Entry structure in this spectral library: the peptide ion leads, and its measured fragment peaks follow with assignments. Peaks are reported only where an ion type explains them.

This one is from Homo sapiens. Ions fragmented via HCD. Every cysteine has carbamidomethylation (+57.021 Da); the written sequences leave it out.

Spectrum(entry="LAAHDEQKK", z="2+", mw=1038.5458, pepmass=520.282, msms=[(110.072, 28, "imm(H)"), (129.103, 100, "y1-H2O"), (130.087, 41, "y1-NH3"), (147.114, 46, "y1"), (157.134, 33, "a2"), (181.110, 9, "internal-AH-CO"), (185.129, 48, "b2"), (209.104, 27, "internal-AH"), (253.094, 22, "internal-HD"), (275.209, 12, "y2"), (324.131, 13, "internal-AHD"), (373.137, 8, "internal-DEQ"), (382.137, 8, "internal-HDE"), (383.699, 9, "y6-H2O^2"), (385.257, 9, "y3-H2O"), (386.243, 8, "y3-NH3"), (392.703, 53, "y6^2"), (403.269, 9, "y3"), (428.222, 43, "y7^2"), (453.176, 12, "internal-AHDE"), (463.740, 42, "y8^2"), (508.254, 19, "b5"), (510.197, 14, "internal-HDEQ"), (511.273, 29, "parent-H2O^2"), (511.768, 27, "parent-NH3^2"), (514.302, 10, "y4-H2O"), (532.312, 20, "y4"), (637.297, 16, "b6"), (647.339, 55, "y5"), (765.355, 19, "b7"), (784.399, 33, "y6"), (855.436, 39, "y7"), (893.450, 13, "b8"), (926.472, 11, "y8")])
Probability correct: 0.99

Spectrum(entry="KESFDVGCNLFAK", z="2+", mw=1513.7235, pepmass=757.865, msms=[(120.081, 35, "imm(F)"), (129.102, 100, "y1-H2O"), (130.086, 16, "y1-NH3"), (133.042, 7, "imm(C(cam))"), (147.113, 29, "y1"), (157.097, 6, "internal-VG"), (200.139, 13, "y2-H2O"), (201.123, 17, "y2-NH3"), (218.149, 28, "y2"), (228.135, 12, "internal-NL"), (240.134, 25, "b2-H2O"), (258.145, 15, "b2"), (345.174, 3, "b3"), (365.217, 17, "y3"), (575.756, 3, "b10^2"), (592.347, 3, "y5"), (607.269, 12, "b5"), (706.335, 10, "b6"), (748.863, 3, "parent-H2O^2"), (749.355, 16, "parent-NH3^2"), (809.397, 27, "y7"), (908.466, 23, "y8"), (1023.491, 16, "y9"), (1037.439, 14, "b9"), (1150.523, 13, "b10"), (1170.555, 12, "y10"), (1257.584, 31, "y11"), (1368.599, 6, "b12"), (1386.636, 15, "y12")])
Probability correct: 0.90